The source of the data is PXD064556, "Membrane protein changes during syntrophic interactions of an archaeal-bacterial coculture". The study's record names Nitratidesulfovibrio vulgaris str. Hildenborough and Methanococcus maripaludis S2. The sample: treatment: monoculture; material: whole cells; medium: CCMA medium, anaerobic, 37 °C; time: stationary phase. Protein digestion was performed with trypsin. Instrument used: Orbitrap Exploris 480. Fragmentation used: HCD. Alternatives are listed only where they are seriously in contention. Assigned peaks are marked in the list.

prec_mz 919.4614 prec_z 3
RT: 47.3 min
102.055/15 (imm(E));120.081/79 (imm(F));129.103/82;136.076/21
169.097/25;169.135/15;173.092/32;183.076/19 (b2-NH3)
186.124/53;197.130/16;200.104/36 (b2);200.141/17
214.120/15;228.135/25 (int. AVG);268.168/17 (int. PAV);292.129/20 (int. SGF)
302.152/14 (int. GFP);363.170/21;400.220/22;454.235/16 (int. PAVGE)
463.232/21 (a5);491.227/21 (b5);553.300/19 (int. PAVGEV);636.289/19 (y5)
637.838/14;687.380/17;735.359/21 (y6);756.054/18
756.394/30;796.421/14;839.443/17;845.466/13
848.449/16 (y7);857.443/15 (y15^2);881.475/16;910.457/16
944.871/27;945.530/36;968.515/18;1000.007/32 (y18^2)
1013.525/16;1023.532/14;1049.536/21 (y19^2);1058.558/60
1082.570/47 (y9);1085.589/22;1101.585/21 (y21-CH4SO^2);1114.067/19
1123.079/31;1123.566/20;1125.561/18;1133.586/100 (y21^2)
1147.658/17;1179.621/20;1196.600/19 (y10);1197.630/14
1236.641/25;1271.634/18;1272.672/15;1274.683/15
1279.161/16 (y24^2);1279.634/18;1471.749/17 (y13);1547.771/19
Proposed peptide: AQSGFPAVGEVLEGFANPHLVAGWM[Oxidation]R, 90%
Precursor error: +3.0 ppm; Cleavages seen: 11 of 25; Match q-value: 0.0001; Protein match: Fructose-1,6-bisphosphate aldolase/phosphatase (fbp, Q6M0F4); Protein positions: 241-266; Organism: Methanococcus maripaludis; Measured neutral mass: 2755.362 Da; Residues whose order the peaks leave open: A1-Q2, S3-F5, P6-A7, G9-V11, L12-E13, G14-A16, P18-H19, A22-R26
Probable second peptide in the scan: TALNIEPETIKYLFNEYSNISAVK (3+, m/z 919.82): b2 173.092, b4 400.220, y8 881.475, y11 1271.634, y13 1547.771